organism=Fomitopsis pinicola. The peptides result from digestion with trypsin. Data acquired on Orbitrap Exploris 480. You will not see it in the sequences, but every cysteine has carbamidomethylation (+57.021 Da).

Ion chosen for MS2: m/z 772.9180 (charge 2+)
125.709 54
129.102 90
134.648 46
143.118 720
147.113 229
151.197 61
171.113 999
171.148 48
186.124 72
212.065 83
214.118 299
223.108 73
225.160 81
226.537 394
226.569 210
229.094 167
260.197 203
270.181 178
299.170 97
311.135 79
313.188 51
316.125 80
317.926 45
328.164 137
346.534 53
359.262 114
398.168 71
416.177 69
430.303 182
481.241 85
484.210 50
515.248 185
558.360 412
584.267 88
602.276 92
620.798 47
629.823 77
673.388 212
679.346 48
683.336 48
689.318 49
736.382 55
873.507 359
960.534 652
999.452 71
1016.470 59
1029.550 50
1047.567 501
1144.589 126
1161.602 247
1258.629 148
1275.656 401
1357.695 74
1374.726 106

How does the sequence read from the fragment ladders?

For the precursor at m/z 772.9180 in charge state 2+, the neutral mass is 1543.821 Da.

In the y series, reading runs from the C-terminus and begins at water plus a proton (19.018):
y1 147.113: +128.095 = K
y2 260.197: +113.084 = L/I
y3 359.262: +99.065 = V
y4 430.303: +71.041 = A
y(n) 558.360: +128.057 = a mass that would fit Q, or A + G
y(n) 673.388: +115.028 = D
y(n) 873.507: +200.119 = a mass that would fit L/I + S, or T + V
y(n) 960.534: +87.027 = S
y(n) 1047.567: +87.033 = S
y(n) 1161.602: +114.035 = N
y(n) 1275.656: +114.054 = N
y(n) 1374.726: +99.070 = V
Between the last y ion and the whole peptide (MH+): 170.10 = a mass that would fit A + V, or G + L/I

b ions in order from the N-terminus, measured from a proton (1.007):
b2 171.113: +170.106 = a mass that would fit A + V, or G + L/I
b3 270.181: +99.068 = V

Together the steps give <170.106>VNNSS<200.119>D<128.057>AVLK, with each open stretch written as its mass. Mass does not tell L from I, so L stands for either.

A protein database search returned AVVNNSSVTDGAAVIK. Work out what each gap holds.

170.106 Da is AV, whose residues add up to 170.106.
200.119 Da is VT, whose residues add up to 200.116.
128.057 Da is GA, whose residues add up to 128.059.
Calculated mass 1543.821 Da; observed 1543.821 Da.

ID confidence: almost certain
Labelled peaks:
171.113: b2
143.118: a2
960.534: y10
1047.567: y11
558.360: y6
1275.656: y13
873.507: y9
214.118: VN internal
1161.602: y12
147.113: y1
673.388: y7
260.197: y2
430.303: y4
270.181: b3
229.094: NN internal
1258.629: y13-NH3
328.164: VNN internal
1144.589: y12-NH3
359.262: y3
1374.726: y14
299.170: GAAV internal
129.102: y1-H2O
481.241: b5-NH3
316.125: NNS internal
629.823: y13-NH3++
1357.695: y14-NH3
186.124: VN-CO internal
313.188: VVN internal
1029.550: y11-H2O
679.346: y14-NH3++